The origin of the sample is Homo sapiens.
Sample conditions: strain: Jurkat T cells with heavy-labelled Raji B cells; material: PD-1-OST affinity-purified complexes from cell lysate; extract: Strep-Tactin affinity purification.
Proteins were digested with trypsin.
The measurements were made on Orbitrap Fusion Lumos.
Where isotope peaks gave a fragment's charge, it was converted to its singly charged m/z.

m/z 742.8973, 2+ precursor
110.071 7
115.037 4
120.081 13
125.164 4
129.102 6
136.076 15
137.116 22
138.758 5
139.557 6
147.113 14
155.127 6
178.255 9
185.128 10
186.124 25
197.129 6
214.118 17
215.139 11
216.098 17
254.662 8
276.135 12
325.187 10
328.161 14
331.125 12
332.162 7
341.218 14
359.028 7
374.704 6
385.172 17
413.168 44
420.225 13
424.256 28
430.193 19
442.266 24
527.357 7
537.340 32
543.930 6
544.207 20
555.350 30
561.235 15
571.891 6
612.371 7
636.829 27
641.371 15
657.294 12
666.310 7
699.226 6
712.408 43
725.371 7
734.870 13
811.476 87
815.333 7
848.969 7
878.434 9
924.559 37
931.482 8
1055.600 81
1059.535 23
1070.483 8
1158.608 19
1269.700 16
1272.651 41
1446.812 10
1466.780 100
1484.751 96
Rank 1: QSDVMIVAGTLTNK(+8.01)
Chance of being right: 99%
Modifications: a heavy SILAC label on K14 | Chemical formula: C56[13C]6H109N15[15N]2O22S | Theoretical neutral mass: 1483.7796 Da | Share of listed intensity explained: 37% | Species: Homo sapiens | Residues the ladder does not order: Q1-S2, G9-N13
Ion assignments:
155.127: y1 +K(+8.01)
641.371: y6
712.408: y7 +A
811.476: y8 +V
924.559: y9 +I
1055.600: y10 +M
1269.700: y12 +DV
216.098: b2 +QS
331.125: b3 +D
430.193: b4 +V
561.235: b5 +M
137.116: y1-H2O
413.168: b4-NH3
544.207: b5-NH3
657.294: b6-NH3
341.218: int IVAG